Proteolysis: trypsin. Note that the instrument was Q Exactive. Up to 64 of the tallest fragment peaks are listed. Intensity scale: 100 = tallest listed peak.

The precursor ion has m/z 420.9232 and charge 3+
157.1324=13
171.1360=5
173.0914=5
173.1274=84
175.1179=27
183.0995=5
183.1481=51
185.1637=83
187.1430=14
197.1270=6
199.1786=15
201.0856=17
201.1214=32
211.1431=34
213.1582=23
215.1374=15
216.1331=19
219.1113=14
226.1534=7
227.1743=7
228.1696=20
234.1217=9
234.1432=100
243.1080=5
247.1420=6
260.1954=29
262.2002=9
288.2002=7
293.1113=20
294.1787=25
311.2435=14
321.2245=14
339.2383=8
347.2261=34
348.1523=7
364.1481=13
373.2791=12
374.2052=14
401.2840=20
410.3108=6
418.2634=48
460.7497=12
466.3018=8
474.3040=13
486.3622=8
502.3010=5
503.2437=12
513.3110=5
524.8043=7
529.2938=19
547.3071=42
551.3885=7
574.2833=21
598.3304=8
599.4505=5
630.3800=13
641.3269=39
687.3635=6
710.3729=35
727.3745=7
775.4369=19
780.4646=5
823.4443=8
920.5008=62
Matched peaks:
y2	234.1432
a2	185.1637
y8	920.5008
y4	418.2634
y5	547.3071
y6	710.3729
b4-NH3++	211.1431
y3	347.2261
y4-NH3++	201.1214
b2	213.1582
int PLYEA	574.2833
int VK	228.1696
int YE	293.1113
y5-H2O	529.2938
y2-H2O	216.1331
int EA	201.0856
int PLY	374.2052
int YEA	364.1481
y8++	460.7497
int PLYE	503.2437
int KPL	339.2383
y7	823.4443
b5	551.3885
y9++	524.8043
int KP	226.1534
int PLYEAL	687.3635
int EA-CO	173.0914
int KPLY	502.3010
Top candidate: LVKPLYEALSK (prob. 99%)
PTMs: none
Molecular formula: C60H101N13O16
Theoretical neutral mass: 1259.7489 Da
Mass error: -0.9 ppm
Bonds covered: 8 of 10
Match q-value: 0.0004